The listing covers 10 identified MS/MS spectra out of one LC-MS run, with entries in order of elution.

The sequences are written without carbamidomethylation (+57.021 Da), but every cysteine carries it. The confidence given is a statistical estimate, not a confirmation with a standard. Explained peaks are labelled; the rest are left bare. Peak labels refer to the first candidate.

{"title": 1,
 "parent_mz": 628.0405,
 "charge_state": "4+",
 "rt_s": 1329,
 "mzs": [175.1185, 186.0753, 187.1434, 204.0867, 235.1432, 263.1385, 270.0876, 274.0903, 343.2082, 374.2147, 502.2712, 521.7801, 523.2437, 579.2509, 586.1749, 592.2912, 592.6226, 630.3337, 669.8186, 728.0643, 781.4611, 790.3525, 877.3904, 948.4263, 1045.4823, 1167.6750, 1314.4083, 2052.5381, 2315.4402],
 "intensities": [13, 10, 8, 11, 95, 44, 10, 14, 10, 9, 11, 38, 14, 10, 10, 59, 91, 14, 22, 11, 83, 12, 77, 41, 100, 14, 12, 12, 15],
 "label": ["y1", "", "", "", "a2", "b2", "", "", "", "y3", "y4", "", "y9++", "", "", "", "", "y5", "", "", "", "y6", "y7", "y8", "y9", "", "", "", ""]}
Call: YVVVSHTAGSSCNTPASCQQQAR selected as M+1
Posterior probability: 90%
Alternative assignments: none found
Molecular formula: C101H162N34O37S2
Organism: Homo sapiens

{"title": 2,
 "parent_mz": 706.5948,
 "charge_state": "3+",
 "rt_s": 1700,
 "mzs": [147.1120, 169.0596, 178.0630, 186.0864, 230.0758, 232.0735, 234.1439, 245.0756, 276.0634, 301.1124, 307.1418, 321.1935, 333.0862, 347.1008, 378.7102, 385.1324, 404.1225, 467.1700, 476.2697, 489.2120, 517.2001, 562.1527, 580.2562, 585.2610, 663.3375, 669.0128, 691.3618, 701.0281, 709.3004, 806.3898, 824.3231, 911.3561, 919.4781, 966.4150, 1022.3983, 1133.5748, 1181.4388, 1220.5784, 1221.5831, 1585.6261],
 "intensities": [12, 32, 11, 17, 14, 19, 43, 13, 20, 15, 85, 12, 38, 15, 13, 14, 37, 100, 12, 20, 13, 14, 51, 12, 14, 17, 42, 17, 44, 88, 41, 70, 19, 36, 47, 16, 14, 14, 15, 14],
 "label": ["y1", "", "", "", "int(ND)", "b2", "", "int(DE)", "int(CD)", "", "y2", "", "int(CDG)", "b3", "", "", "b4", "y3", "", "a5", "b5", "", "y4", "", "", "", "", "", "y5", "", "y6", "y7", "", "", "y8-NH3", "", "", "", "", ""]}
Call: ACDGINDCGDQSDELCCK selected as M+1
Posterior probability: 90%
Alternative assignments: none found
Molecular formula: C78H125N25O36S4
Organism: Homo sapiens
Likely also present: ANDESNEHSDVIDSQELSK, 3+, precursor 706.31. Ions: 186.0864 b2, 234.1439 y2, 301.1124 b3, 476.2697 y4, 691.3618 y6, 806.3898 y7

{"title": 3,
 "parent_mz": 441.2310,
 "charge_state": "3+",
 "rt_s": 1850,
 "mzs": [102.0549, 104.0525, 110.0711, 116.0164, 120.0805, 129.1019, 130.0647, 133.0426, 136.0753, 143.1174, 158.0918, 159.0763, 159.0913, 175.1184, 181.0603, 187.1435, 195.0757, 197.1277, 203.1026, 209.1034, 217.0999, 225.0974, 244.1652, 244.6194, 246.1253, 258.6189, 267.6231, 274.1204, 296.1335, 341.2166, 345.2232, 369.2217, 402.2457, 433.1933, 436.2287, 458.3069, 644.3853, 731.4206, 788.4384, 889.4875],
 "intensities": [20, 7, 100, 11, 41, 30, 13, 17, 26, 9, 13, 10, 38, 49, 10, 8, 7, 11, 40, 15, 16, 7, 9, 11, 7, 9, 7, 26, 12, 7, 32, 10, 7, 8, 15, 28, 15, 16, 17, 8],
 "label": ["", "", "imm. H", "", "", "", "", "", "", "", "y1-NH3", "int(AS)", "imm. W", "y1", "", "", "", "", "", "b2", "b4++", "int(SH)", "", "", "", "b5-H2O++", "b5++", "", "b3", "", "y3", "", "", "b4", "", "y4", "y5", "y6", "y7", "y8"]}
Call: HASHTGSWIGLR
Posterior probability: 99%
Alternative assignments: none found
Molecular formula: C58H88N20O16
Organism: Homo sapiens

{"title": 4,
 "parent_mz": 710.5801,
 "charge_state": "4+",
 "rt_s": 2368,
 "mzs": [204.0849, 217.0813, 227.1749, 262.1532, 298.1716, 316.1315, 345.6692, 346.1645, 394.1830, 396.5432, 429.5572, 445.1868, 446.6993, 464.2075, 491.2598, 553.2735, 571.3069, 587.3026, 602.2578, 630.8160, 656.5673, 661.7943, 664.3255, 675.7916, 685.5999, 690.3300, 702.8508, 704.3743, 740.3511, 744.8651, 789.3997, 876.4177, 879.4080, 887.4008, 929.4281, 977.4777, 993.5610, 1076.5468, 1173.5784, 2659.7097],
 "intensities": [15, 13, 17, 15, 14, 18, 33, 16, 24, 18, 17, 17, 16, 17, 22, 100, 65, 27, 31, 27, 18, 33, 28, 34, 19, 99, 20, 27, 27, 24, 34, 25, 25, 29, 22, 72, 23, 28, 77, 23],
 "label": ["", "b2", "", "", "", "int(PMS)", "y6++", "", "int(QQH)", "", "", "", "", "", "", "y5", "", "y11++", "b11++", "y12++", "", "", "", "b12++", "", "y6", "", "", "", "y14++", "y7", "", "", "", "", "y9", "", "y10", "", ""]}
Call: SEHGAQQHQAEFPMSPVTSVHGGTYR selected as M+1
Posterior probability: 90%
Alternative assignments: none found
Molecular formula: C121H180N38O40S
Organism: Homo sapiens

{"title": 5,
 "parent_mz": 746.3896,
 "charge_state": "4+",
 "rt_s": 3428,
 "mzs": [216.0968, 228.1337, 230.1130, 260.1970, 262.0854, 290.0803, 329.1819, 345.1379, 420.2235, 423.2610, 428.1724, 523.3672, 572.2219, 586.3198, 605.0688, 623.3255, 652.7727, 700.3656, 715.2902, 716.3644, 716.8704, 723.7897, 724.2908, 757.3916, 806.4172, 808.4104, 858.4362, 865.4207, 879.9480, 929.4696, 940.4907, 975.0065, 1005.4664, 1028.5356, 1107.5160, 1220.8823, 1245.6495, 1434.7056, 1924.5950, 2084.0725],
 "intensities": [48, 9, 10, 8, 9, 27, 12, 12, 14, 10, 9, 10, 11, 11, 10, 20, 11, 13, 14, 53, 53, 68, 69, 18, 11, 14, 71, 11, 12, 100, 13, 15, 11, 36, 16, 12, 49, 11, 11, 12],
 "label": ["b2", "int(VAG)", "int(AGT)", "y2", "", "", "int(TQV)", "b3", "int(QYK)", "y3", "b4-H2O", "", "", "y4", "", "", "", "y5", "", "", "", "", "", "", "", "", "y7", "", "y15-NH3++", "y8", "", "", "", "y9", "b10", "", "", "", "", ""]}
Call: TNETYGKLEAVQYKTQVVAGTNYYIK selected as M+1
Posterior probability: 90%
Alternative assignments: none found
Molecular formula: C135H209N33O43
Organism: Homo sapiens

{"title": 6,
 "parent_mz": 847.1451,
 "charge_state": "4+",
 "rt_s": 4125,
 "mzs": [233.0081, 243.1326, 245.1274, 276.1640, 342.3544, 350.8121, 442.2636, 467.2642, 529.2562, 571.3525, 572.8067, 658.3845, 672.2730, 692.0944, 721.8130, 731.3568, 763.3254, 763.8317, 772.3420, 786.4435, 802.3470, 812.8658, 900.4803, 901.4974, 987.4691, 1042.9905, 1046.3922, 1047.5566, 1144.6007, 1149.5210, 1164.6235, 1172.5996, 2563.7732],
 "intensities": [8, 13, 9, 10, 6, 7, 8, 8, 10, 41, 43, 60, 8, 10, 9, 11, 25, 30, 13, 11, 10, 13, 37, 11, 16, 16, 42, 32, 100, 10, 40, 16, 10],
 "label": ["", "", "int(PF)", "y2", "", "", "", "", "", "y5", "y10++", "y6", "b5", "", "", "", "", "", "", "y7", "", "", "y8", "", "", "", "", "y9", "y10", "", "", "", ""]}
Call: [+42.0106]-CKPEDTACMTTLVTVEAEYPFNQSPVVTR
Posterior probability: 90%
Alternative assignments: none found
Molecular formula: C145H229N37O50S3
Organism: Homo sapiens

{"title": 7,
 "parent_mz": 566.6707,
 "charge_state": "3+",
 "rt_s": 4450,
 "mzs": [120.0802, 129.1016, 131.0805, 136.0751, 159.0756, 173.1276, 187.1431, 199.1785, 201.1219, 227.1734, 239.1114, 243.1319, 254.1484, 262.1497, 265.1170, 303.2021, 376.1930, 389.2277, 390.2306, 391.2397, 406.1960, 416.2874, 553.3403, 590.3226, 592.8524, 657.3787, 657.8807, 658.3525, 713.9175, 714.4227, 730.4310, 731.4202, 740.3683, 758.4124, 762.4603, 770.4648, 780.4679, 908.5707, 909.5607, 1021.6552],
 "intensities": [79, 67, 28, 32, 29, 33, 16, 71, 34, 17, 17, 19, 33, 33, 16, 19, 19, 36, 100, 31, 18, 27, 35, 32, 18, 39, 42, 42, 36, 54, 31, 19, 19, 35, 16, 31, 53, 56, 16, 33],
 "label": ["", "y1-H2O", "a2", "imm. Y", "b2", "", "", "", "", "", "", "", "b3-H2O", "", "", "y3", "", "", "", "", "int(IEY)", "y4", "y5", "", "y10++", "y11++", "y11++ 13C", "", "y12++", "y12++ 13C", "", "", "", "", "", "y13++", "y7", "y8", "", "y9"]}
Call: ASLIEYIKQVHLGVK
Posterior probability: 99%
Alternative assignments: none found
Molecular formula: C79H132N20O21
Organism: Homo sapiens

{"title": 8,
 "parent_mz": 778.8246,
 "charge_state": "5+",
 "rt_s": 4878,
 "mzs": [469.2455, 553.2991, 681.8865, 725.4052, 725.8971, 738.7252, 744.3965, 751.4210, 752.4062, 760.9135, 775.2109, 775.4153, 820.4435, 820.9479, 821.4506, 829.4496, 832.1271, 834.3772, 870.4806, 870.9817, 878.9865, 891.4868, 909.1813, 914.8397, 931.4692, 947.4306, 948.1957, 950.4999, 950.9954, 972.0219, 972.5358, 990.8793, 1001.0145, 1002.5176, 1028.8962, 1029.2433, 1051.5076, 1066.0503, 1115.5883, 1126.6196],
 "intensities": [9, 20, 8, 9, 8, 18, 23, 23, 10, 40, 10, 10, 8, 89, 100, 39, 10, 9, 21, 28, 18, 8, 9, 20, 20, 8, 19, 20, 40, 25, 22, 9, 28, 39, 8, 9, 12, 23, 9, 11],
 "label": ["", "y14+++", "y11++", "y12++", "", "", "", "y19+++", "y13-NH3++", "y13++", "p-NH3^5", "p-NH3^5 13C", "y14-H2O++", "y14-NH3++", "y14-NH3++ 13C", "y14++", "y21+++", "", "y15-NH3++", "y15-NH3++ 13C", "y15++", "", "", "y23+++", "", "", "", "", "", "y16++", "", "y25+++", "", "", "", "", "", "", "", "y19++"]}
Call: EKAGFSWIEVTFKNPLVWVHASPEHVVVTRNRR selected as M+1
Posterior probability: 90%
Alternative assignments: none found
Molecular formula: C179H274N52O46
Organism: Homo sapiens

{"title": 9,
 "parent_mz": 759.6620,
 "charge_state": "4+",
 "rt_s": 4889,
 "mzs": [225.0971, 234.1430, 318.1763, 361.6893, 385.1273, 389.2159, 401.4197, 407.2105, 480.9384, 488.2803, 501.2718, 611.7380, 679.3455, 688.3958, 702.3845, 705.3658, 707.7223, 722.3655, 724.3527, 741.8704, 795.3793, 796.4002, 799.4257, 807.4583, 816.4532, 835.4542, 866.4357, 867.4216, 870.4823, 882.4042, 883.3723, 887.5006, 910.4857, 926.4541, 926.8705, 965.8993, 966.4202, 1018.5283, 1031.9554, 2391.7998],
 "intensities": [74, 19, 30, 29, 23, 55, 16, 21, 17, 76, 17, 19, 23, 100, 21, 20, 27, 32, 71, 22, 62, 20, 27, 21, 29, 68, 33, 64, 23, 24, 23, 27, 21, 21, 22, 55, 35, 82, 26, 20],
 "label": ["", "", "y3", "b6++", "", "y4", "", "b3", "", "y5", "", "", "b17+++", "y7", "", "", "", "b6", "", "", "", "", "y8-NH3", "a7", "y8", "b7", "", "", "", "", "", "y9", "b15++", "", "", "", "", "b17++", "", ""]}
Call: [+42.0106]-AHRFPALTQEQKKELSEIAQSIVANGK
Posterior probability: 90%
Alternative assignments: none found
Molecular formula: C133H219N39O42
Organism: Homo sapiens

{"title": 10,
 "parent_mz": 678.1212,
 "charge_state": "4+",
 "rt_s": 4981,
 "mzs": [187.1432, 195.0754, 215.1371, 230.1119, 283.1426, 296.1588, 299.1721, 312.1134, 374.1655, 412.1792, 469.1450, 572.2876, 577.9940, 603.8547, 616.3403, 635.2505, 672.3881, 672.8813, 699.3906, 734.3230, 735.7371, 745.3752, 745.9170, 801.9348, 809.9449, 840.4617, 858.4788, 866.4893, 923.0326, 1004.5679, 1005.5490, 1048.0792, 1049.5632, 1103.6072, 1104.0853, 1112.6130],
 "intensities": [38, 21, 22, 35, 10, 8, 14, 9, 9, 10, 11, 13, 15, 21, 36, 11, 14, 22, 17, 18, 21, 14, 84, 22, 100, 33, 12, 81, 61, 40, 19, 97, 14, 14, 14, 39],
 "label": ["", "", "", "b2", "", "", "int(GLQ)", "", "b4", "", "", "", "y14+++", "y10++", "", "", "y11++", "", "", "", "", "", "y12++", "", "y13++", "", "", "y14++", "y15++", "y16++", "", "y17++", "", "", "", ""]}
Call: TQSGLQSYLLQFHGLVRLVHQER
Posterior probability: 90%
Alternative assignments: none found
Molecular formula: C121H193N37O34
Organism: Homo sapiens

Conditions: Sample: Homo sapiens. The sample: material: urine; method: MStern blot, Q Exactive, 75 min gradient, DDA. The protein sample was treated with trypsin for digestion. Method used for fragmentation: HCD.